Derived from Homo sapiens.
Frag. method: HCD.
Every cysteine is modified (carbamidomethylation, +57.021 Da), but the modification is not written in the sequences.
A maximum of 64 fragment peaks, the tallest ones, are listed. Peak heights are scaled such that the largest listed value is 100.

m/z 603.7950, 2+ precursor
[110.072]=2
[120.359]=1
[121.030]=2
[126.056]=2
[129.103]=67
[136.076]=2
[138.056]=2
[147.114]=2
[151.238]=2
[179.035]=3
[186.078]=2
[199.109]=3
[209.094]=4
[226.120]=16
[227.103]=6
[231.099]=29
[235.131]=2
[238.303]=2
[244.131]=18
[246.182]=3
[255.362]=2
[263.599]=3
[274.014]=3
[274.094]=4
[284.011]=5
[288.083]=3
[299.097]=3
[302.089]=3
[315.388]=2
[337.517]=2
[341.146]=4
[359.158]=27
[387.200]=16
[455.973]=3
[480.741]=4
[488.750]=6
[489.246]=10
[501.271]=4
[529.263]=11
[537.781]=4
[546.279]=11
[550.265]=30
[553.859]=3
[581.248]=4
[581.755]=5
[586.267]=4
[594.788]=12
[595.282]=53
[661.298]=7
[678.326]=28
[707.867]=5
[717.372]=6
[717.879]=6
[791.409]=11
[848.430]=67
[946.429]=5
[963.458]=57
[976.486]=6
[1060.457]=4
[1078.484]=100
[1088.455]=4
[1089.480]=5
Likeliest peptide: KDDGLQYRPD, probability 99%
Modifications: none; Mass error: +6.4 ppm; Intensity explained: 72%; From protein: Tomoregulin-1 (TMEFF1, Q8IYR6); Organism: Homo sapiens; Measured neutral mass: 1205.575 Da; Residues the ladder does not order: P9-D10
Peaks accounted for:
[110.072]=2 [?]
[120.359]=1 [?]
[121.030]=2 [?]
[126.056]=2 [?]
[129.103]=67 [?]
[136.076]=2 [Y immonium]
[138.056]=2 [?]
[147.114]=2 [?]
[151.238]=2 [?]
[179.035]=3 [?]
[186.078]=2 [?]
[199.109]=3 [?]
[209.094]=4 [?]
[226.120]=16 [b2-H2O]
[227.103]=6 [b2-NH3]
[231.099]=29 [y2]
[235.131]=2 [?]
[238.303]=2 [?]
[244.131]=18 [b2]
[246.182]=3 [?]
[255.362]=2 [?]
[263.599]=3 [?]
[274.014]=3 [?]
[274.094]=4 [?]
[284.011]=5 [?]
[288.083]=3 [internal DDG]
[299.097]=3 [?]
[302.089]=3 [?]
[315.388]=2 [?]
[337.517]=2 [?]
[341.146]=4 [b3-H2O]
[359.158]=27 [b3]
[387.200]=16 [y3]
[455.973]=3 [?]
[480.741]=4 [?]
[488.750]=6 [b8 2+]
[489.246]=10 [?]
[501.271]=4 [a5]
[529.263]=11 [b5]
[537.781]=4 [?]
[546.279]=11 [?]
[550.265]=30 [y4]
[553.859]=3 [?]
[581.248]=4 [?]
[581.755]=5 [?]
[586.267]=4 [?]
[594.788]=12 [p-H2O 2+]
[595.282]=53 [p-NH3 2+]
[661.298]=7 [y5-NH3]
[678.326]=28 [y5]
[707.867]=5 [?]
[717.372]=6 [?]
[717.879]=6 [?]
[791.409]=11 [y6]
[848.430]=67 [y7]
[946.429]=5 [y8-NH3]
[963.458]=57 [y8]
[976.486]=6 [b8]
[1060.457]=4 [?]
[1078.484]=100 [y9]
[1088.455]=4 [?]
[1089.480]=5 [?]